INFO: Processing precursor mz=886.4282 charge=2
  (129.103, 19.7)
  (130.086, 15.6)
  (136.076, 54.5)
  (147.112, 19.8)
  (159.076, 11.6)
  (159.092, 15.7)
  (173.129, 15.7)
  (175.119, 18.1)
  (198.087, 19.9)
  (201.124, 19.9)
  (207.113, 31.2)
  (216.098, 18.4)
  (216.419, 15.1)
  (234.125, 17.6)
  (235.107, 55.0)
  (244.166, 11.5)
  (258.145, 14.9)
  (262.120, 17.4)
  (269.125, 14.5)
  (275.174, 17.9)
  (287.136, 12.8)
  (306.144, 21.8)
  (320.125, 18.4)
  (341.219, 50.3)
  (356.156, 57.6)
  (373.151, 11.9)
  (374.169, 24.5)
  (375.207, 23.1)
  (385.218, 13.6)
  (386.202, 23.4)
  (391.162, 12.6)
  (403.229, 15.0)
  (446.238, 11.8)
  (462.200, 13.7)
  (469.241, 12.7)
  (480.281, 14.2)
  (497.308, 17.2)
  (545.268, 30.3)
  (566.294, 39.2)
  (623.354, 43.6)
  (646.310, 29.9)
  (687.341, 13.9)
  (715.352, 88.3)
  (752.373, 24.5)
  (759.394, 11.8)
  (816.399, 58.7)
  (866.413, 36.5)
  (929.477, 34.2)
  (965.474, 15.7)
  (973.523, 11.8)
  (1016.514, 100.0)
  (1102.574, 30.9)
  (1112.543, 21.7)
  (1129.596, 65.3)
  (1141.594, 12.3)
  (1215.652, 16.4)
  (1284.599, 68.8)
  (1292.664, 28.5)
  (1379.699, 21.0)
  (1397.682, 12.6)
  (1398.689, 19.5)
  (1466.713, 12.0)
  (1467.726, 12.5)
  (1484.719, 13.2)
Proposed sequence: YAASSYLSLT[Formyl]PEQWK, 0.50; else YAASSYLSLTPEQWR, 0.05
Different peptides fit this precursor.
Explained peaks for the leading candidate: 129.103 y1-H2O, 130.086 y1-NH3, 136.076 imm Y, 147.112 y1, 159.092 imm W, 207.113 a2, 235.107 b2, 306.144 b3, 462.200 b5-H2O, 687.341 y5, 816.399 y6, 929.477 y7, 1016.514 y8, 1112.543 y9-NH3, 1129.596 y9, 1292.664 y10, 1379.699 y11, 1466.713 y12, 1467.726 y12 M+1

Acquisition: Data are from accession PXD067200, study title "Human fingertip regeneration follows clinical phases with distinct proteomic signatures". Sample species: Homo sapiens. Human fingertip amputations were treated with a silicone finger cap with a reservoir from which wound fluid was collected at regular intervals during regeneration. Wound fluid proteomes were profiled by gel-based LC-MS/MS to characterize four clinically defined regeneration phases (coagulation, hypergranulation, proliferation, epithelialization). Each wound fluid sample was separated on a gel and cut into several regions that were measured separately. Experimental condition: material: wound fluid; clinical group: fingertip amputation wound; treatment: silicone finger cap. Proteolysis: trypsin. Mass spectrometer: Q Exactive HF.